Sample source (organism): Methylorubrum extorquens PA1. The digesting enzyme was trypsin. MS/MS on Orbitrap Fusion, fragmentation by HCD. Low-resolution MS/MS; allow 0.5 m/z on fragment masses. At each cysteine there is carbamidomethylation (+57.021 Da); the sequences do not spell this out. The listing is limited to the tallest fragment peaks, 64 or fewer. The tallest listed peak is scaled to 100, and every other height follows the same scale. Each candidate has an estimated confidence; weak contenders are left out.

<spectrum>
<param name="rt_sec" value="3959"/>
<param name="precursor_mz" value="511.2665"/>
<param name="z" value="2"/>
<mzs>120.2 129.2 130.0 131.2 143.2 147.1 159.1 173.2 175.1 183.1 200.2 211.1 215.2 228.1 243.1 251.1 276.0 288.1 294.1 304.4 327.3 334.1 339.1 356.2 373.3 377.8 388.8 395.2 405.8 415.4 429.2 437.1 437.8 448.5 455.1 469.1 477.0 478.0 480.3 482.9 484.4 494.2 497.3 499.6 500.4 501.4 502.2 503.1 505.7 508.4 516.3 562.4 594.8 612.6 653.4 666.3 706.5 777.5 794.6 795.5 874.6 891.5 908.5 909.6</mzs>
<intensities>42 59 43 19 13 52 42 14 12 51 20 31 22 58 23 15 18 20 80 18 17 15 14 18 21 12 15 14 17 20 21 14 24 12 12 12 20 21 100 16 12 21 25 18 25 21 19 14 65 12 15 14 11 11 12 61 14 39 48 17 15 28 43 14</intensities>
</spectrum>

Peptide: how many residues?
A total of 7 residues.

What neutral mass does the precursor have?
By the relation M = (m/z − 1.00728) × 2, M is 1020.518 Da.

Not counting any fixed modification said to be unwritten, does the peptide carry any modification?
No.

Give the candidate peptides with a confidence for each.
LNQWWFK, 0.99

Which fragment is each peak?
147.1 -> y1; 294.1 -> y2; 480.3 -> y3; 666.3 -> y4; 794.6 -> y5; 908.5 -> y6; 228.1 -> b2; 356.2 -> b3; 129.2 -> y1-H2O; 891.5 -> y6-NH3; 211.1 -> b2-NH3; 339.1 -> b3-NH3; 200.2 -> a2; 120.2 -> immonium F; 159.1 -> immonium W; 795.5 -> y5 iso1; 909.6 -> y6 iso1

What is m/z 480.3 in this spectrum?
Ion y3 is the peak at m/z 480.3: the last 3 residues (WFK), charge 1+.

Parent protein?
Cytochrome c oxidase subunit 2 (Mchl_3587, B7KVJ9), residues 215 to 221.

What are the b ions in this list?
b2 and b3.